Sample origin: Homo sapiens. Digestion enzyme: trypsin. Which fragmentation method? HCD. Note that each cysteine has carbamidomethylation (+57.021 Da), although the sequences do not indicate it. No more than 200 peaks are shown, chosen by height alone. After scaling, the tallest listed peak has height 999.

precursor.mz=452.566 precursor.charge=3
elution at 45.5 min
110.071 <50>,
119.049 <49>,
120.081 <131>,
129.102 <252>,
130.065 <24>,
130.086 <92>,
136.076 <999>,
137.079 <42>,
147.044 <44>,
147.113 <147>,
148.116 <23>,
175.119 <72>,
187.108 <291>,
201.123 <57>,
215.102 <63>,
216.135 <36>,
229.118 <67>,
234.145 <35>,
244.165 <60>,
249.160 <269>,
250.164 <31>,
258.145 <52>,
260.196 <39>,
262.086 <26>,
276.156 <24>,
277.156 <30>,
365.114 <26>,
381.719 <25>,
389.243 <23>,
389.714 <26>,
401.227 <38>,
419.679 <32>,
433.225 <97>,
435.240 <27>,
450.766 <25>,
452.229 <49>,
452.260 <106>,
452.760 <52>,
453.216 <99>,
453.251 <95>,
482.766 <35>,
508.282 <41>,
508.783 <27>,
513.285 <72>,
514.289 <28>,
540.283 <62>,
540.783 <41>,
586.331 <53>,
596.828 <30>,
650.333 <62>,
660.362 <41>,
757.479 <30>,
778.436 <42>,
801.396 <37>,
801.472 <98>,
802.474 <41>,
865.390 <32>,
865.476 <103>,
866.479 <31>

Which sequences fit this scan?
* YLDVSKNM[Oxidation]LEK - 99%

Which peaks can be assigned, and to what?
129.10 is y1-H2O+; 130.09 is y1-NH3+; 136.08 is immonium Y; 137.08 is immonium Y iso1; 147.11 is y1+; 148.12 is y1+ iso1; 187.11 is internal VS; 201.12 is internal LD-CO; 215.10 is internal DV; 216.14 is internal SK; 229.12 is internal LD; 249.16 is a2+; 250.16 is a2+ iso1; 258.15 is y2-H2O+; 262.09 is internal NM[Oxidation]; 276.16 is y2+; 277.16 is b2+; 389.24 is y3+; 389.71 is y6++; 401.23 is y7-CH4SO++; 433.23 is y7++; 450.77 is y8-CH4SO++; 482.77 is y8++; 540.28 is y9++; 540.78 is y9++ iso1; 596.83 is y10++; 650.33 is y5+

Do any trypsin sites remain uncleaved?
missed=1; after K6.

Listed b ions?
b2.